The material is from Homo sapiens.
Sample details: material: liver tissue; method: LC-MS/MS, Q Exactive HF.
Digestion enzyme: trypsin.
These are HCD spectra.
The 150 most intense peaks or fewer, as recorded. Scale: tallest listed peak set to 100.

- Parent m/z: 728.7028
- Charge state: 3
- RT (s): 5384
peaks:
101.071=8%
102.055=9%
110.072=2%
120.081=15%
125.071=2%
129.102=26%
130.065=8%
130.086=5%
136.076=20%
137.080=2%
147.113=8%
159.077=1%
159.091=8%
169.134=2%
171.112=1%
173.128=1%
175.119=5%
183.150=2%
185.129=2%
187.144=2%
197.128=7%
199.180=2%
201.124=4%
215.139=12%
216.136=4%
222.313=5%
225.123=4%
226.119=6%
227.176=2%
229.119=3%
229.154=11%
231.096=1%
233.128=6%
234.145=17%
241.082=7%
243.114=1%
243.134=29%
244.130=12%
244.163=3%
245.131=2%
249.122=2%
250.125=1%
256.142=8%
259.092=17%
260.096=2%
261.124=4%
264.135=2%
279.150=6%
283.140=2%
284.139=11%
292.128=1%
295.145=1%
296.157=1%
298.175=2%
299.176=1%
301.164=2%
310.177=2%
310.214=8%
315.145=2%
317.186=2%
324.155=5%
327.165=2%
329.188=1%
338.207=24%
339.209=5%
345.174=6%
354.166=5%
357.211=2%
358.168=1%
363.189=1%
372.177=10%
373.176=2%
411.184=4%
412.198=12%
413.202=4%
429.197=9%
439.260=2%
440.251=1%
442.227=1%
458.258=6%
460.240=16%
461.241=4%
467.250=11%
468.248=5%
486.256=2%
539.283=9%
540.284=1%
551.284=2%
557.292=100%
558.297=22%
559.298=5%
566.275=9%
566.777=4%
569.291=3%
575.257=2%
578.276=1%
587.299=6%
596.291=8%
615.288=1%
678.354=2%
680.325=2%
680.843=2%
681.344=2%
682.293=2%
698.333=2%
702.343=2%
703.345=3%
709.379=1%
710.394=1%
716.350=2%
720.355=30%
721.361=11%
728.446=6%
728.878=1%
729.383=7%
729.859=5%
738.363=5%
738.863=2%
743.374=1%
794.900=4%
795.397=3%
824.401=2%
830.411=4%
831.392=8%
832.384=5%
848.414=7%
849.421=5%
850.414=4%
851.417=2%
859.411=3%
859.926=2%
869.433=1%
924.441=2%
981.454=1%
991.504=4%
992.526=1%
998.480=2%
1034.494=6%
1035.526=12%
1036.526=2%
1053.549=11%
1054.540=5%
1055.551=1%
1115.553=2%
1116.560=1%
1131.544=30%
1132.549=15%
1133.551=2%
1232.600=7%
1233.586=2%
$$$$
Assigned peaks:
y1+: 147.113
y2+: 234.145
y3+: 363.189
y4+: 460.240
y5+: 557.292
y5++: 279.150
y6+: 720.355
y7+: 848.414
y8+: 1034.494
y9+: 1131.544
y9++: 566.275
y10+: 1232.600
y11++: 680.843
y12++: 738.363
y13++: 794.900
b2+: 225.123
b3+: 338.207
b4+: 467.250
b5+: 596.291
b6+: 709.379
b7+: 824.401
b9+: 1053.549
y1-H2O+: 129.102
y1-NH3+: 130.086
y2-H2O+: 216.136
y3-H2O+: 345.174
y4-H2O+: 442.227
y5-H2O+: 539.283
y6-H2O+: 702.343
y7-H2O+: 830.411
y7-NH3+: 831.392
y14-H2O++: 850.414
b5-H2O+: 578.276
b9-H2O+: 1035.526
a2+: 197.128
a3+: 310.214
internal LL-CO: 199.180
internal LD-CO: 201.124
internal LE-CO: 215.139
internal LL: 227.176
internal LD: 229.119
internal EE-CO: 231.096
internal YP-CO: 233.128
internal EE-H2O: 241.082
internal LE: 243.134
internal DK: 244.130
internal PW-CO: 256.142
internal EE: 259.092
internal YP: 261.124
internal QY-CO: 264.135
internal PW: 284.139
internal QY: 292.128
internal WQ: 315.145
internal PPE: 324.155
internal LEE-H2O: 354.166
internal LDK: 357.211
internal LEE: 372.177
internal PPES: 411.184
internal PWQ: 412.198
internal LDKT: 458.258
internal ELDK: 486.256
internal PWQY: 575.257
Q immonium: 101.071
E immonium: 102.055
Y immonium: 136.076
W immonium: 159.091
Y immonium isotope: 137.080
internal DK isotope: 245.131
internal EE isotope: 260.096
b3+ isotope: 339.209
internal PWQ isotope: 413.202
y4+ isotope: 461.241
y5-H2O+ isotope: 540.284
y5+ isotope: 558.297
y5+ 2nd isotope: 559.298
y9++ isotope: 566.777
y11++ isotope: 681.344
y6+ isotope: 721.361
y12++ isotope: 738.863
y13++ isotope: 795.397
y7+ isotope: 849.421
b9-H2O+ isotope: 1036.526
y9+ isotope: 1132.549
y9+ 2nd isotope: 1133.551
Possible peptides: {"[Gln->pyro-Glu]-QLLEELDKTPWQYPPESK": "99%"}
Modified residues: cyclisation to pyroglutamate on the N-terminus | Formula: C101H150N22O32 | Precursor mass error: +3.6 ppm | Intensity explained: 79% | Cleavages seen: 16 of 17 | Protein match: 2-hydroxyacyl-CoA lyase 1 (HACL1, Q9UJ83) | Position in protein: 331-348 | Protein's organism: Homo sapiens | Neutral mass: 2183.087 Da | Order not fixed by the main ion series: Q1-L2